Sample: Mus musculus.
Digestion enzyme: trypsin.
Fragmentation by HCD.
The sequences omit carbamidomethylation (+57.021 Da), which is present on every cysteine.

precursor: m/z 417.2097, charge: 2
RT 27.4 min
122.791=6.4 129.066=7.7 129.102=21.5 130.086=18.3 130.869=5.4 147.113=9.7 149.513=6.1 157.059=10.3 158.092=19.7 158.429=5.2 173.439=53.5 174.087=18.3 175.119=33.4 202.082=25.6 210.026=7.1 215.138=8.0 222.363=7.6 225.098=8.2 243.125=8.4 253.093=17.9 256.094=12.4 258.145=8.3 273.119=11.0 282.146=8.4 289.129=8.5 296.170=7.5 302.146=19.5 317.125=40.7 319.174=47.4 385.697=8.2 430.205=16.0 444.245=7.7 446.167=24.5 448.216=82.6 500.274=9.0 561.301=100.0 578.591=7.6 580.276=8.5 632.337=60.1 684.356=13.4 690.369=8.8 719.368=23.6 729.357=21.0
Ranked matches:
1. NSAIESGR	near certain, 99%
Modified residues: none
Formula: C32H56N12O14
Error: +1.1 ppm
Explained intensity: 55%
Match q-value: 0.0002
Protein match: Myeloid leukemia factor 1 (Mlf1, Q9QWV4)
Organism: Mus musculus
Annotated peaks: 158.092 y1-NH3; 174.087 a2; 175.119 y1; 202.082 b2; 256.094 b3-NH3; 273.119 b3; 302.146 y3-NH3; 319.174 y3; 430.205 y4-H2O; 448.216 y4; 561.301 y5; 632.337 y6; 719.368 y7